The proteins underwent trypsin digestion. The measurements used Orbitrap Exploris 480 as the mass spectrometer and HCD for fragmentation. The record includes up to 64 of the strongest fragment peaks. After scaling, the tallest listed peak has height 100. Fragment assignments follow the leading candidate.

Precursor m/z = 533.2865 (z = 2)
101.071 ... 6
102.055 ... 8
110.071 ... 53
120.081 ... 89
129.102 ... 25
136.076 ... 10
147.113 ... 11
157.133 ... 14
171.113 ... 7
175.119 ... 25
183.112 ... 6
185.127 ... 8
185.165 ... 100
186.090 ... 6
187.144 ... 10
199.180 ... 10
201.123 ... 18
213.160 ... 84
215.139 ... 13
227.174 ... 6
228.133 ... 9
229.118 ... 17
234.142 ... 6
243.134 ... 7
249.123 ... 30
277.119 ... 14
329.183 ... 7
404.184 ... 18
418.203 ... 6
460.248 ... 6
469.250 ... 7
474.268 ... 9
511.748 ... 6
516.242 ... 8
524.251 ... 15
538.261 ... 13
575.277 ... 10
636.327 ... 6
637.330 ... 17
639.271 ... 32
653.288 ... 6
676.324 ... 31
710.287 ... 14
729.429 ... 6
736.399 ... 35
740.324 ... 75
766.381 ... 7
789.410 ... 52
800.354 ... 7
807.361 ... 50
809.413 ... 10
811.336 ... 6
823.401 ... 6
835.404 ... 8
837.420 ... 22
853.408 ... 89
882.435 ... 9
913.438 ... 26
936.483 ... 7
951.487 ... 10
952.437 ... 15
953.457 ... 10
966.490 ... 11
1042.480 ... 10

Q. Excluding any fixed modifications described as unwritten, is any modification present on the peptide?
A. Yes, it is modified: oxidation on M8.

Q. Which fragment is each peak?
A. y1 at 175.12, a2 at 185.17, b2 at 213.16, y7-H2O 2+ at 418.20, y4-CH4SO at 460.25, y4 at 524.25, y5-CH4SO at 575.28, y5 at 639.27, y6-CH4SO at 676.32, y6 at 740.32, y7-CH4SO at 789.41, y7-H2O at 835.40, y7 at 853.41, y8 at 966.49

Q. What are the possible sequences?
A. VLLTDTTM[Oxidation]R
Conf.: 98%